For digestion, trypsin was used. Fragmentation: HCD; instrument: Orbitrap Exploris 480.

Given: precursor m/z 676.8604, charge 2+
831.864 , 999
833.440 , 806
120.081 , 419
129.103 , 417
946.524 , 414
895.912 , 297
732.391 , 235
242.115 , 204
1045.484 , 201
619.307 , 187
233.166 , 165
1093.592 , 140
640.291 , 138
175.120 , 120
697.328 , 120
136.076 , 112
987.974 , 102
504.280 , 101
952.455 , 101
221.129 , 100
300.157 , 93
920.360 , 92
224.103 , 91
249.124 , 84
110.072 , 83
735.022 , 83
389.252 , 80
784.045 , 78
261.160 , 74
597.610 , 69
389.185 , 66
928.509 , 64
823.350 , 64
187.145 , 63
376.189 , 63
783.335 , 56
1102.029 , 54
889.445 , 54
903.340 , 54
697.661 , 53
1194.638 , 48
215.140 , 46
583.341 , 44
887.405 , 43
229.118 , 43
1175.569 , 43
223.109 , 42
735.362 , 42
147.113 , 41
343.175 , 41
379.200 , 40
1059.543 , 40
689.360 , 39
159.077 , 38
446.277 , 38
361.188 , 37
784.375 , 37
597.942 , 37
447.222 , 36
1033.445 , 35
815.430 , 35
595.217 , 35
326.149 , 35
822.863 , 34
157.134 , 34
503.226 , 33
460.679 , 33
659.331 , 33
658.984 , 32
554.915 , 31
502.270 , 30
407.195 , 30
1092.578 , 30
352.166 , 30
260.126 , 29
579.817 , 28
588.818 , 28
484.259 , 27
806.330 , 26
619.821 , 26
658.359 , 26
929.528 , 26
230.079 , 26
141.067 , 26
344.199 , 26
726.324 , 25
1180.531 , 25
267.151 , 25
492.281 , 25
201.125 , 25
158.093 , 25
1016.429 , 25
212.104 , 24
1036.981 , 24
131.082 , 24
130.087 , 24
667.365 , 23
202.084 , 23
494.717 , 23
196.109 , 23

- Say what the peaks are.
  120.081 (imm. F); 131.082 (a(2)); 141.067 (b(2)-18); 158.093 (y(1)-17); 159.077 (b(2)); 175.120 (y(1)); 242.115 (b(3)-18); 260.126 (b(3)); 379.200 (a(4)); 389.185 (b(4)-18); 389.252 (y(3)); 407.195 (b(4)); 502.270 (b(5)-18); 504.280 (y(4)); 588.818 (y(10)-18(2+)); 619.307 (y(5)); 732.391 (y(6)); 815.430 (y(7)-18); 833.440 (y(7)); 928.509 (y(8)-18); 946.524 (y(8)); 1093.592 (y(9)); 1194.638 (y(10))

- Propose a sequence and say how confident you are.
  GTTFLTIDDTIR
Match probability: 0.99